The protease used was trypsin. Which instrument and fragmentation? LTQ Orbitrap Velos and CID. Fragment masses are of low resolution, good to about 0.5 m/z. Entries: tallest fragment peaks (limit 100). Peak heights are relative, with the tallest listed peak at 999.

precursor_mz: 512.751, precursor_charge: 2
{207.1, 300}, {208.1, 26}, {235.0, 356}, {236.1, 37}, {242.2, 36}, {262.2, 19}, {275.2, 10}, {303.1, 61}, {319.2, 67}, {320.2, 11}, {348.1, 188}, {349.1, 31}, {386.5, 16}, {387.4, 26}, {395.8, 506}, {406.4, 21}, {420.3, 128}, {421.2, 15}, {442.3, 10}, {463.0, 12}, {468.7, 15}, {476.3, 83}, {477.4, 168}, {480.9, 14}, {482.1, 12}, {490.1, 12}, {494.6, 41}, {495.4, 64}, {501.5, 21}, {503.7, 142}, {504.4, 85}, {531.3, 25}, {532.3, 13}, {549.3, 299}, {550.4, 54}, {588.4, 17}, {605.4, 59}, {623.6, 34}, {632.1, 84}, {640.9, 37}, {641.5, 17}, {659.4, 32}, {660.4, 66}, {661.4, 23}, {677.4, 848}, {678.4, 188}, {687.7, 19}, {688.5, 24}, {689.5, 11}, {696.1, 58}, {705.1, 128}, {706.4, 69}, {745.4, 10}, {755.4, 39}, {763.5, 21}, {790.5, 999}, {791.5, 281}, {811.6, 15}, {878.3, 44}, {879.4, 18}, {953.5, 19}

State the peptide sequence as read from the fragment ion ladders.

The precursor m/z of 512.751 at charge 2+ translates to a neutral mass of 1023.487 Da.

The y ions, taken from the C-terminus, build up from water plus a proton (19.018):
y2 262.2: +243.2 = perhaps D + K/Q, or E + N, or G + W, or R + S (order unknown)
y3 319.2: +57.0 = G
y4 420.3: +101.1 = T
y5 549.3: +129.0 = E
y6 677.4: +128.1 = K/Q
y7 790.5: +113.1 = L/I
Subtracting the last y ion from MH+: 234.0 = perhaps A + Y, or F + S, or H + P, or M(+15.99) + S (order unknown)

Reading from the N-terminal end, the b series starts at a proton (1.007):
b2 235.0: +234.0 = perhaps A + Y, or F + S, or H + P, or M(+15.99) + S (order unknown)
b3 348.1: +113.1 = L/I
b4 476.3: +128.2 = K/Q
b5 605.4: +129.1 = E
b6 706.4: +101.0 = T
b7 763.5: +57.1 = G
b8 878.3: +114.8 = D
Step from the final b ion to the whole peptide (MH+ - H2O): 128.2 = K/Q

Combined: <234.0>L(K/Q)ETGD(K/Q). These steps give only the mass of each gap. I and L are not distinguished.

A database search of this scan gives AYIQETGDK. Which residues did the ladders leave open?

AY weighs 234.100, for the gap of 234.0.
Peptide mass: 1023.487 Da (calculated).

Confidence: secure, 99%
Matched peaks: 207.1 a2 | 235.0 b2 | 262.2 y2 | 319.2 y3 | 348.1 b3 | 395.8 y7²⁺ | 420.3 y4 | 421.2 y4 iso1 | 476.3 b4 | 477.4 y8²⁺ | 503.7 parent-H2O²⁺ | 531.3 y5-H2O | 549.3 y5 | 550.4 y5 iso1 | 605.4 b5 | 659.4 y6-H2O | 660.4 y6-NH3 | 661.4 y6-NH3 iso1 | 677.4 y6 | 678.4 y6 iso1 | 688.5 b6-H2O | 706.4 b6 | 763.5 b7 | 790.5 y7 | 791.5 y7 iso1 | 878.3 b8 | 879.4 b8 iso1